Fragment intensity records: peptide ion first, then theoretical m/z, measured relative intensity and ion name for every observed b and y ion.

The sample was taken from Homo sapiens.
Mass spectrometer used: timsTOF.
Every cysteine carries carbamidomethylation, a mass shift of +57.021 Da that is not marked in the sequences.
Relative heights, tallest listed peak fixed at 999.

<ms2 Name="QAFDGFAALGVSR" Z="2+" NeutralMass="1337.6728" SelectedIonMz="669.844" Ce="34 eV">
<mz>262.151 347.171 418.241 462.198 519.220 531.325 602.362 666.288 673.399 737.325 820.468 877.489 992.516 1139.584 1164.568 1210.621</mz>
<rel_int>474 414 999 223 260 404 330 358 878 381 167 488 274 381 116 149</rel_int>
<ann>"y2" "b3" "y4" "b4" "b5" "y5" "y6" "b6" "y7" "b7" "y8" "y9" "y10" "y11" "b12" "y12"</ann>
</ms2>

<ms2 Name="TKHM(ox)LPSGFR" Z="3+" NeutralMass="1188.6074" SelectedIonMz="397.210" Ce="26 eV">
<mz>257.626 282.150 322.187 367.209 379.209 466.241 514.244 563.294 627.328 676.378 868.435 960.472</mz>
<rel_int>470 435 376 275 435 634 164 999 247 212 240 157</rel_int>
<ann>"b4(2+)" "y5(2+)" "y2" "b3" "y3" "y4" "b4" "y5" "b5" "y6" "b8" "y8"</ann>
</ms2>

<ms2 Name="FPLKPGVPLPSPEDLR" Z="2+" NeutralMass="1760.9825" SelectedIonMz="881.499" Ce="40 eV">
<mz>288.203 358.213 486.307 583.360 739.450 836.503 926.494 1023.547 1276.690</mz>
<rel_int>999 417 469 463 463 360 443 741 201</rel_int>
<ann>"y2" "b3" "b4" "b5" "b7" "b8" "y8" "y9" "y12"</ann>
</ms2>

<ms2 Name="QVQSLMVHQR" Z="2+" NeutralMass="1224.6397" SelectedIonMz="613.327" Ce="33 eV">
<mz>228.134 303.178 440.236 443.225 539.305 556.309 670.345 687.349 783.429 786.418 870.461 998.520 1097.588</mz>
<rel_int>346 482 859 311 999 231 949 367 407 216 924 462 226</rel_int>
<ann>"b2" "y2" "y3" "b4" "y4" "b5" "y5" "b6" "y6" "b7" "y7" "y8" "y9"</ann>
</ms2>

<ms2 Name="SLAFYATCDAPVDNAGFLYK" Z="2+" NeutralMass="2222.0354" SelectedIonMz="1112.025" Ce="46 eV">
<mz>419.229 423.260 582.292 653.329 754.377 1029.435 1100.472 1123.578 1194.615 1469.673</mz>
<rel_int>274 830 387 999 395 862 354 467 870 234</rel_int>
<ann>"b4" "y3" "b5" "b6" "b7" "b9" "b10" "y10" "y11" "y13"</ann>
</ms2>

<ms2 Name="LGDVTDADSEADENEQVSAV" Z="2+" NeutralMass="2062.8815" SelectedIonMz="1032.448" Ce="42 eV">
<mz>276.155 385.208 503.282 601.283 672.320 746.368 787.347 874.379 990.437 1003.421 1061.475 1074.459 1189.485 1318.528 1561.614</mz>
<rel_int>481 439 999 446 510 582 597 381 733 467 280 208 446 345 618</rel_int>
<ann>"y3" "b4" "y5" "b6" "b7" "y7" "b8" "b9" "y9" "b10" "y10" "b11" "b12" "b13" "b15"</ann>
</ms2>